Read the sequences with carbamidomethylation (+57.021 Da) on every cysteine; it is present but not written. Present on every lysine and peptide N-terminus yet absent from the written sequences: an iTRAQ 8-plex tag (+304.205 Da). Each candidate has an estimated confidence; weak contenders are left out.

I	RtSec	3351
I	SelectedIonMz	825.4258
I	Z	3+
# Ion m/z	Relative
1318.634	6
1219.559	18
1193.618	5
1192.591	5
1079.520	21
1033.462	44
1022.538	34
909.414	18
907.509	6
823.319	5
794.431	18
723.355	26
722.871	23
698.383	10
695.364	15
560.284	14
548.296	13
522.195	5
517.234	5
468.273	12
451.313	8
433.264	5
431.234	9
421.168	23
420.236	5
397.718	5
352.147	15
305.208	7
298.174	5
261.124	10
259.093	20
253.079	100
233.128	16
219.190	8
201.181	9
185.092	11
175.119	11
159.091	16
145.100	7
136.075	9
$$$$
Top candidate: QDFVLDPYLGLWYEQQR
How sure: 99%
Chemical formula: C109[13C]7H168N27[15N]O32 | Theoretical neutral mass: 2473.2585 Da | Bond coverage: 13 of 16 | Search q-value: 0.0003 | Organism: Penaeus vannamei | Neutral mass: 2473.256 Da | Residues whose order the peaks leave open: P7-Y8, G10-L11
Labelled peaks: imm Y = 136.075; imm W = 159.091; y1 = 175.119; YEQ internal = 421.168; y3 = 431.234; b1 = 433.264; b2 = 548.296; y4 = 560.284; b3 = 695.364; y5 = 723.355; b4 = 794.431; b5 = 907.509; y6 = 909.414; b6 = 1022.538; y8 = 1079.520; y9 = 1192.591

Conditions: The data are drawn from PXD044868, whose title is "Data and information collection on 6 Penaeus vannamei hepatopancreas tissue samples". Taxonomy: Penaeus vannamei. Sample conditions: material: hepatopancreas; treatment: white spot syndrome virus infection; time: 12 h post infection. Proteolysis: trypsin. Instrument for these spectra: Q Exactive HF.